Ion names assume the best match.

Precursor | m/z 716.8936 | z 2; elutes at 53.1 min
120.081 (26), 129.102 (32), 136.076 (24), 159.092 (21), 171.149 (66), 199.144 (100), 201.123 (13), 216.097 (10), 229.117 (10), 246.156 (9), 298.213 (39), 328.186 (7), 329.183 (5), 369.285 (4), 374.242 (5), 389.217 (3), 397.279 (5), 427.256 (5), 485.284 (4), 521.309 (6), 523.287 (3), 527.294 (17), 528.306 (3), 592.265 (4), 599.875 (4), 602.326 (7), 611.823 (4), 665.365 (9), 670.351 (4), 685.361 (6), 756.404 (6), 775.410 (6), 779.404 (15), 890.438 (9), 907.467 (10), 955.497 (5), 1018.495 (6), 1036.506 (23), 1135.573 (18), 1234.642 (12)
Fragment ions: immonium F 120.081 | y1-H2O 129.102 | a2 171.149 | b2 199.144 | int. VE-CO 201.123 | int. VE 229.117 | b3 298.213 | int. VVE 328.186 | a4 369.285 | y3 374.242 | b4 397.279 | int. VVVE 427.256 | y4 521.309 | y6 665.365 | y7 779.404 | y8-NH3 890.438 | y8 907.467 | y9-H2O 1018.495 | y9 1036.506 | y10 1135.573 | y11 1234.642
Putative peptide: VVVVEQNGSFQVK - near certain
PTMs: none; Molecular formula: C64H105N17O20; Calculated monoisotopic mass: 1431.7722 Da; Error: +0.3 ppm; Share of listed intensity explained: 74%; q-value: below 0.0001; Order not fixed by the main ion series: G8-S9, Q11-K13

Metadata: The sample was sourced from Mus musculus. Conditions of this sample: material: nuclear extract; extract: GFP-trap immunoprecipitate. Peptides were produced with trypsin as the protease. Instrument: Q Exactive HF-X; fragmentation: HCD.